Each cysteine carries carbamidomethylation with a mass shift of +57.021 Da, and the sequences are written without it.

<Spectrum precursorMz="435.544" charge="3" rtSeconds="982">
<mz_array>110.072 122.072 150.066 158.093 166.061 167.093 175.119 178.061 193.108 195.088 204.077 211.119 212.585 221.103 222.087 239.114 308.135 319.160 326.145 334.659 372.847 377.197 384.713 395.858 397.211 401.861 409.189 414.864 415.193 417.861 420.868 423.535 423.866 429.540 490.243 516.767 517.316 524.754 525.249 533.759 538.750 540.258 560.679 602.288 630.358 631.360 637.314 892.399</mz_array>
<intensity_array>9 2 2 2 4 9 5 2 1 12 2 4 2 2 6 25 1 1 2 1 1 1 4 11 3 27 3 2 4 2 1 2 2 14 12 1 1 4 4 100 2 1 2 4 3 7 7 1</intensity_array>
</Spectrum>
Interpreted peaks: y8^2 490.243; y9^2 533.759; y10^2 602.288; y10^3 401.861; b2 239.114; b3 326.145; y9-H2O^2 524.754; y9-NH3^2 525.249; b2-H2O 221.103; b3-H2O 308.135; a2 211.119; parent-H2O^3 429.540; immonium H 110.072
Candidate: THSSVRPYTCP (confidence 65%)

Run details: Sample species: Homo sapiens. Recorded for this sample: strain: U2OS; material: cells; method: Q Exactive HF; fraction: F1. Which fragmentation method? HCD.